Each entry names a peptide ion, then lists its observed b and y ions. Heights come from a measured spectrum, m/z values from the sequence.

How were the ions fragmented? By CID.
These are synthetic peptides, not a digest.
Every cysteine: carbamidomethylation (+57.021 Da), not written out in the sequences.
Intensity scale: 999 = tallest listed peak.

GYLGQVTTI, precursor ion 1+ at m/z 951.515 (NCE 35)
334.176 63 b3
334.197 63 y3
391.198 24 b4
433.266 47 y4
519.256 145 b5
561.324 27 y5
618.325 926 b6
618.346 926 y6
719.372 625 b7
731.430 354 y7
820.420 999 b8
894.493 7 y8

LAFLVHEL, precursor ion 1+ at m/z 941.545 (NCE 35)
332.197 33 b3
398.203 364 y3
445.281 45 b4
497.272 96 y4
544.349 75 b5
610.356 64 y5
681.408 471 b6
757.424 114 y6
810.451 999 b7
828.461 46 y7

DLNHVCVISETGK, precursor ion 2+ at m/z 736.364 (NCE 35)
229.118 10 b2
305.182 133 y3
343.161 30 b3
367.208 6 y7^2
370.163 7 b6^2
419.697 18 b7^2
434.225 63 y4
447.223 65 y8^2
476.239 3 b8^2
480.220 311 b4
521.257 441 y5
565.287 601 y10^2
579.289 481 b5
584.277 33 b10^2
622.309 352 y11^2
634.341 268 y6
678.851 259 y12^2
739.319 12 b6
838.388 189 b7
893.440 999 y8
951.472 403 b8
992.508 660 y9
1038.504 54 b9
1129.567 200 y10
1167.546 119 b10
1243.610 69 y11
1268.594 77 b11
1325.615 65 b12

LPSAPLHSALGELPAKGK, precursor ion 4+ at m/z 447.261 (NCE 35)
135.094 1 y4^3
147.113 5 y1
202.137 2 y4^2
204.134 9 y2
205.139 2 y6^3
211.144 132 b2
250.663 265 y5^2
267.161 2 y8^3
298.176 23 b3
307.205 338 y6^2
328.534 2 y10^3
332.229 11 y3
357.545 2 y11^3
358.708 37 b7^2
369.213 27 b4
371.727 4 y7^2
400.237 38 y8^2
402.224 28 b8^2
403.231 78 y12^3
403.266 78 y4
440.926 20 y13^3
456.779 28 y9^2
466.266 16 b5
473.277 360 y14^3
492.298 48 y10^2
494.285 39 b10^2
496.956 57 y15^3
500.319 458 y5
522.795 29 b11^2
525.967 551 y16^3
528.303 10 b16^3
535.814 147 y11^2
547.310 15 b17^3
558.318 999 y17^3
579.350 63 b6
587.317 665 b12^2
604.343 40 y12^2
613.403 30 y6
643.859 67 b13^2
660.885 11 y13^2
692.385 2 b14^2
709.412 133 y14^2
716.409 5 b7
727.904 3 b15^2
742.446 7 y7
744.930 26 y15^2
788.446 13 y16^2
799.467 20 y8
803.441 1 b8
874.478 8 b9
912.551 5 y9
983.588 3 y10
987.562 3 b10
1044.584 1 b11
1070.620 1 y11
1173.626 6 b12

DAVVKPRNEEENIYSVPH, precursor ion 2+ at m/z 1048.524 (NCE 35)
352.198 4 y3
385.208 24 b4
439.230 16 y4
505.275 7 b9^2
513.303 15 b5
544.256 6 y9^2
569.796 35 b10^2
602.293 68 y5
610.356 5 b6
634.318 47 b11^2
691.339 7 b12^2
715.377 53 y6
766.457 43 b7
792.376 35 y13^2
829.413 78 b14^2
829.420 78 y7
856.424 103 y14^2
872.929 66 b15^2
905.958 7 y15^2
922.463 250 b16^2
955.492 40 y16^2
958.463 85 y8
991.010 375 y17^2
1009.543 93 b9
1087.505 14 y9
1138.585 60 b10
1267.628 69 b11
1330.591 33 y11
1381.671 21 b12
1486.692 5 y12
1494.755 95 b13
1583.745 67 y13
1657.818 105 b14
1711.840 20 y14
1744.850 43 b15
1843.918 999 b16
1940.971 4 b17

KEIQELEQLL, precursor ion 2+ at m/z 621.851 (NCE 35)
245.186 172 y2
258.145 32 b2
314.669 3 b5^2
371.211 157 b6^2
371.229 157 b3
373.245 70 y3
435.732 42 b7^2
499.287 390 b4
499.761 390 b8^2
502.287 109 y4
556.303 999 b9^2
615.371 3 y5
628.330 49 b5
741.414 326 b6
744.414 91 y6
870.457 247 b7
872.472 83 y7
985.556 20 y8
998.515 524 b8
1111.599 65 b9
1114.599 5 y9